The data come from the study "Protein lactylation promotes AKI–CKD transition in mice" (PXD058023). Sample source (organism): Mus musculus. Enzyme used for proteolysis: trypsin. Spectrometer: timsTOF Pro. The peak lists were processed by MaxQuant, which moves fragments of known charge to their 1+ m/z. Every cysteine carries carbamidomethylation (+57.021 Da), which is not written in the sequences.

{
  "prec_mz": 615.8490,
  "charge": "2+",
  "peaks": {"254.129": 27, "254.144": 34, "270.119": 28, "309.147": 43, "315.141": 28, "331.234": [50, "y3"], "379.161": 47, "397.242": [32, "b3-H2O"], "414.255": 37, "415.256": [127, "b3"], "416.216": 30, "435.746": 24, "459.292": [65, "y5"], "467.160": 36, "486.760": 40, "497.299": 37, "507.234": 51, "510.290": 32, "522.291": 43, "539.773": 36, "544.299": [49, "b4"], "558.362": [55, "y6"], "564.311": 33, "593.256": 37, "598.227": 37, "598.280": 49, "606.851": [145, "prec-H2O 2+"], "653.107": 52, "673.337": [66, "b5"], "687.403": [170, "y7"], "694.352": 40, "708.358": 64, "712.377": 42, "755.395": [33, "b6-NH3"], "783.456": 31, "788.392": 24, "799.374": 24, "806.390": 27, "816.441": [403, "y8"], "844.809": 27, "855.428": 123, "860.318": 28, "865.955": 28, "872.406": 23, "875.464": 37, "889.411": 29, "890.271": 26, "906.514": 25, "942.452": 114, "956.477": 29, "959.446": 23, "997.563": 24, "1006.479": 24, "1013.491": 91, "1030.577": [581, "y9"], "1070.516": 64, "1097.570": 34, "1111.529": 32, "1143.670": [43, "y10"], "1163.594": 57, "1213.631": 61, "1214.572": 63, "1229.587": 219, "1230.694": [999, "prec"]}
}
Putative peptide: SLK(hib)EEVGALAK [good, 90%]
Modified residues: hydroxyisobutyrylation on K3
Theoretical neutral mass: 1229.6867 Da
Explained intensity: 56%
Bond coverage: 7 of 10
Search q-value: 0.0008
From protein: Phenylalanine-4-hydroxylase (Pah, P16331)
Location: 40-50
Taxon: Mus musculus
Cleavage: one end was not made by the enzyme